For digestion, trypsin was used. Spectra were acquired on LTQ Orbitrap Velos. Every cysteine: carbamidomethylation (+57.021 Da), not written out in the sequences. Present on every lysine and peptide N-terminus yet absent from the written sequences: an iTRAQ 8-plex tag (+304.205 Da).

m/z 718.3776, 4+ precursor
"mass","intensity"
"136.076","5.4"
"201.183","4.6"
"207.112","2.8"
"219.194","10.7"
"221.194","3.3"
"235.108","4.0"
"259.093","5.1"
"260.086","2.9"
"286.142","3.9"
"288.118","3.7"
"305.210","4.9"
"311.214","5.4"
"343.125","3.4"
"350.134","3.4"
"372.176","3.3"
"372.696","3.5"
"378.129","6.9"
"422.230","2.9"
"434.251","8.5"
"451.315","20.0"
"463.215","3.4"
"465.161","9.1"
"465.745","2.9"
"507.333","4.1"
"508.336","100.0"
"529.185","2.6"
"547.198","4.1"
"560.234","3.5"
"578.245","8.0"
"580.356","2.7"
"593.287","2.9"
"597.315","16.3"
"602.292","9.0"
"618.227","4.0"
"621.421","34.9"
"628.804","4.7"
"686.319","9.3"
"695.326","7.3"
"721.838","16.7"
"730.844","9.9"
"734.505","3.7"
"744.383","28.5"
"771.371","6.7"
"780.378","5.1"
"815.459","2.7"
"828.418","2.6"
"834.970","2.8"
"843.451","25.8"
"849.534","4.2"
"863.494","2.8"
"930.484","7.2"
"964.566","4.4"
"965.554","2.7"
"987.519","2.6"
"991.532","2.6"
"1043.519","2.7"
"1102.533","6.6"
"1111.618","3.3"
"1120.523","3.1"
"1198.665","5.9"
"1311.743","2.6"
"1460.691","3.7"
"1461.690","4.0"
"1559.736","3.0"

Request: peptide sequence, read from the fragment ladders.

Taking the precursor at m/z 718.3776 with its charge of 4+, we get a neutral mass of 2869.481 Da.

For the y series, read from the C-terminus and start from water plus a proton (19.018):
y1 451.315: +432.297 = K(+304.21)
y2 508.336: +57.021 = G
y3 621.421: +113.085 = L/I
y4 734.505: +113.084 = L/I
y5 849.534: +115.029 = D
y6 964.566: +115.032 = D
y7 1111.618: +147.052 = F
y8 1198.665: +87.047 = S
y9 1311.743: +113.078 = L/I
MH+ minus the last y ion: 1558.75 = an unread stretch

The b series goes from the N-terminus, and its starting value is a proton (1.007):
b1 434.251: +433.244 = E with the terminal +304.21
b2 597.315: +163.064 = Y
b3 744.383: +147.068 = F
b4 843.451: +99.068 = V
b5 930.484: +87.033 = S
b6 987.519: +57.035 = G
b7 1102.533: +115.014 = D
b(n) 1460.691: +358.158 = an unread stretch

Between the cleavages of b 1460.691 and y 1311.743, by the precursor mass: 99.06 = V

These steps get as far as EYFVSGD[gap 358.158]VLSFDDLLGK, leaving the gaps open. L stands for leucine or isoleucine, which have the same mass.

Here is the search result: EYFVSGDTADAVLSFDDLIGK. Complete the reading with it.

- TADA: calculated 358.149, observed 358.158
Calculated mass 2869.485 Da; observed 2869.481 Da.

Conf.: 0.99
Peak annotations:
* 136.076 = Imm-Y
* 207.112 = int. SF-28
* 235.108 = int. SF
* 260.086 = int. SGD
* 288.118 = int. DTA
* 305.210 = intact tag
* 311.214 = y3^2
* 350.134 = int. SFD
* 378.129 = int. FDD
* 434.251 = b1
* 451.315 = y1
* 463.215 = int. LSFD
* 465.161 = int. SFDD
* 508.336 = y2
* 597.315 = b2
* 621.421 = y3
* 734.505 = y4
* 744.383 = b3
* 815.459 = a4
* 843.451 = b4
* 849.534 = y5
* 930.484 = b5
* 964.566 = y6
* 987.519 = b6
* 1102.533 = b7
* 1111.618 = y7
* 1198.665 = y8
* 1311.743 = y9
* 1460.691 = b11
* 1461.690 = b11 iso1
* 1559.736 = b12